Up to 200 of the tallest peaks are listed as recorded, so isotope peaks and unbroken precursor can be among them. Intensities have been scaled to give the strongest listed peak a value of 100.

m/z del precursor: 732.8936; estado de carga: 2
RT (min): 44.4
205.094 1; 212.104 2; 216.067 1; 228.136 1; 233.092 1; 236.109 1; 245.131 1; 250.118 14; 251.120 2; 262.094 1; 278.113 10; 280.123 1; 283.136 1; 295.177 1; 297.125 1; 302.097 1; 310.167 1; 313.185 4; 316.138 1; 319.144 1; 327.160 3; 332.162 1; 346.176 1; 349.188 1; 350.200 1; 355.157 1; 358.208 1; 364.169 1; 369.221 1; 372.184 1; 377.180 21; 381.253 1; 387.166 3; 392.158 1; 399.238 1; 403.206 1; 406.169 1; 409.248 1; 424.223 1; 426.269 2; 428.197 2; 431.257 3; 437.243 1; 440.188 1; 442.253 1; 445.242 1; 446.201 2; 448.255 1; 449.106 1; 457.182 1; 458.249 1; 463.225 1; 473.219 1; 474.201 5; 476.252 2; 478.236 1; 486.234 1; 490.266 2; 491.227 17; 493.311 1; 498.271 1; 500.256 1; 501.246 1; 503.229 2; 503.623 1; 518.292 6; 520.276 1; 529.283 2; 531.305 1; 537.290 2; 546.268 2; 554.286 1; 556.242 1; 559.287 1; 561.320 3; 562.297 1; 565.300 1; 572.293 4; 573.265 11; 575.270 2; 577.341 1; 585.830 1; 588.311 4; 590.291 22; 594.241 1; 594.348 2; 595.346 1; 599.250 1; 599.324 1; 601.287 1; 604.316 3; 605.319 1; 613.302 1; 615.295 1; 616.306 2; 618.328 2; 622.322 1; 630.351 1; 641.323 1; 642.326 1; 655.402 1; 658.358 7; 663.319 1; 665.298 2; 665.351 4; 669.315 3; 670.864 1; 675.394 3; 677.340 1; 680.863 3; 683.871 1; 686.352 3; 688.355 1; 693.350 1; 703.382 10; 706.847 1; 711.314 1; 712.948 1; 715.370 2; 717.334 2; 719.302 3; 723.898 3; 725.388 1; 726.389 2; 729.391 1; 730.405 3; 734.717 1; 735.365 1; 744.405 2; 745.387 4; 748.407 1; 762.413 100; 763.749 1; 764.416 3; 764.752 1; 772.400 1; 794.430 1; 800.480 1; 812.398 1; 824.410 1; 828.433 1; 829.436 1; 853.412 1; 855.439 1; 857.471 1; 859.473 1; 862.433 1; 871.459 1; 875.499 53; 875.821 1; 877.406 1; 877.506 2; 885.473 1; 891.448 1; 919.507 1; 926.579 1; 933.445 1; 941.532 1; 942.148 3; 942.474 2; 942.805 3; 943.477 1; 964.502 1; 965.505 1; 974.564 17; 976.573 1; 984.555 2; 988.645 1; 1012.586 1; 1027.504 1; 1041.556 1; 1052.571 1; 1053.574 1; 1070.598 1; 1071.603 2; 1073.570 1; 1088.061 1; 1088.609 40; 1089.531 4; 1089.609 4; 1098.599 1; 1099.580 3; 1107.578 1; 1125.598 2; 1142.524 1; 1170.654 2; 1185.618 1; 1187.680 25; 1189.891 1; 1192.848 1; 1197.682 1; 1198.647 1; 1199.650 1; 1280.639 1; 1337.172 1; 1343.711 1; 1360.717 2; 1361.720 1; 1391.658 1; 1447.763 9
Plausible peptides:
- NYVNVLPFSNGIK (very high)
Chemical formula: C68H105N17O19
Precursor mass error: -3.1 ppm
Intensity explained: 68%
Bonds covered: 8 of 12
Precursor neutral mass: 1463.773 Da
Identified fragments:
* 762.413 = y7
* 875.499 = y8
* 1088.609 = y10
* 1187.680 = y11
* 590.291 = b5
* 377.180 = b3
* 491.227 = b4
* 974.564 = y9
* 250.118 = a2
* 573.265 = b5-NH3
* 703.382 = b6
* 278.113 = b2
* 518.292 = y5
* 474.201 = b4-NH3
* 665.351 = y6
* 745.387 = y7-NH3
* 313.185 = int. VNV
* 1089.609 = y10+i
* 686.352 = b6-NH3
* 723.898 = p-H2O^2
* 431.257 = y4
* 426.269 = int. VNVL
* 476.252 = int. YVNV
* 594.348 = y11^2
* 251.120 = a2+i
* 744.405 = y7-H2O
* 446.201 = int. PFSN
* 1170.654 = y11-NH3
* 616.306 = int. PFSNGI
* 349.188 = a3
* 562.297 = a5
* 332.162 = int. PFS
* 857.471 = y8-H2O
* 406.169 = int. FSNG
* 372.184 = int. SNGI
* 473.219 = b4-H2O
* 1070.598 = y10-H2O
* 585.830 = y11-NH3^2
* 445.242 = int. LPFS

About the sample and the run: Sample organism: Flavobacterium johnsoniae. The digesting enzyme was trypsin. Instrument = timsTOF Pro.